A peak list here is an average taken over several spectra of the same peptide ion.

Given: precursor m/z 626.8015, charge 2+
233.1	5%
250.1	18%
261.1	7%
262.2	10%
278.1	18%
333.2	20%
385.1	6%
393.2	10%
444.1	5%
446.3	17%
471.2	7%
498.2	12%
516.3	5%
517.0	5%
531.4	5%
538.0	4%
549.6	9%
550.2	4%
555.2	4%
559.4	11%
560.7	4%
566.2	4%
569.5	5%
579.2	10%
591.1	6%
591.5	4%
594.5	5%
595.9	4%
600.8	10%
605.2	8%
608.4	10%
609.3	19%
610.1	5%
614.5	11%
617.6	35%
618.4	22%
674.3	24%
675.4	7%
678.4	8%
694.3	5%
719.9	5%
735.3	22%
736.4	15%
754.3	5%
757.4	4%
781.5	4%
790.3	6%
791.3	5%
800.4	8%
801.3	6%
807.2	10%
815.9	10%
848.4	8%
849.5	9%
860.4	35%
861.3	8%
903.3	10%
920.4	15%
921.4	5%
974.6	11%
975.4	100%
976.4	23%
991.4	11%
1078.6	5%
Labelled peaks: {"262.2": "y2", "333.2": "y3", "446.3": "y4", "559.4": "y5", "674.3": "y6", "860.4": "y7", "975.4": "y8", "278.1": "b2", "393.2": "b3", "579.2": "b4", "694.3": "b5", "807.2": "b6", "920.4": "b7", "991.4": "b8", "1078.6": "b9", "261.1": "b2-NH3", "790.3": "b6-NH3", "903.3": "b7-NH3", "250.1": "a2", "617.6": "parent-H2O 2+", "675.4": "y6 M+1", "861.3": "y7 M+1", "921.4": "b7 M+1", "976.4": "y8 M+1"}
Putative peptide: NYDWDLLASR
Estimated confidence: very high
Other candidates: -
Monoisotopic mass: 1251.5884 Da; Explained intensity: 58%; From protein: Pre-mRNA-splicing factor cwf10 (cwf10, O94316); Position in protein: 735-744; Protein's organism: Schizosaccharomyces pombe

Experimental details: Sample organism: Schizosaccharomyces pombe. These are CID spectra. The fragment scans are low resolution (about ±0.5 m/z).